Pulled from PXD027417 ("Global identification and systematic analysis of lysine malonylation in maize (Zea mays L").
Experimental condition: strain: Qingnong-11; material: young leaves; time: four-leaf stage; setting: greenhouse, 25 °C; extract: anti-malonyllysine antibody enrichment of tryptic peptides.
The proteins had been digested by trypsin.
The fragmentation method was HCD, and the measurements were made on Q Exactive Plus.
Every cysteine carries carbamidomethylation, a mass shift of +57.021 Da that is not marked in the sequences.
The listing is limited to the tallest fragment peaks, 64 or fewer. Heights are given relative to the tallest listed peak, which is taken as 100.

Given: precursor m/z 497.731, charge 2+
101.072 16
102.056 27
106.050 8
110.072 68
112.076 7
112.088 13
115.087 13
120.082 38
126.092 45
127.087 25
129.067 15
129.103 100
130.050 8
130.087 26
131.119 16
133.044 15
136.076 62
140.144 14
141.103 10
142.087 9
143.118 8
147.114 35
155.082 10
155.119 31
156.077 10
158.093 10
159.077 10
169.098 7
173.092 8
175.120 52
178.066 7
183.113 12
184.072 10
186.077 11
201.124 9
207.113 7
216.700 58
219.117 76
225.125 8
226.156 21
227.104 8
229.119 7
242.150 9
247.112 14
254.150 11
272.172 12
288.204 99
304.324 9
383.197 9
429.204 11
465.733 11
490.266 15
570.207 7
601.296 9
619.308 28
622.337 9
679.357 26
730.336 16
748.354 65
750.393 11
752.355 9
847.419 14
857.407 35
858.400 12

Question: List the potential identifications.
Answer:
1. M(+15.99)VEESDLR (prob. 99%)

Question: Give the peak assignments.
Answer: y(1) = 175.120, y(2) = 288.204, y(4) = 490.266, y(5) = 619.308, y(6) = 748.354, y(7) = 847.419, b(2) = 247.112, y(1)-NH3 = 158.093, y(5)-H2O = 601.296, y(6)-H2O = 730.336, b(2)-CH4SO = 183.113, a(2) = 219.117, precursor-CH4SO²⁺ = 465.733, immonium E = 102.056, immonium R-NH3 = 112.088

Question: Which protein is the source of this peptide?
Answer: Geranylgeranyl diphosphate reductase, chloroplastic (LOC100283007, B6TDR5), residues 360 to 367; it is shared, with other genes numbering 1.

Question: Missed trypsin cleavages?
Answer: The peptide contains none.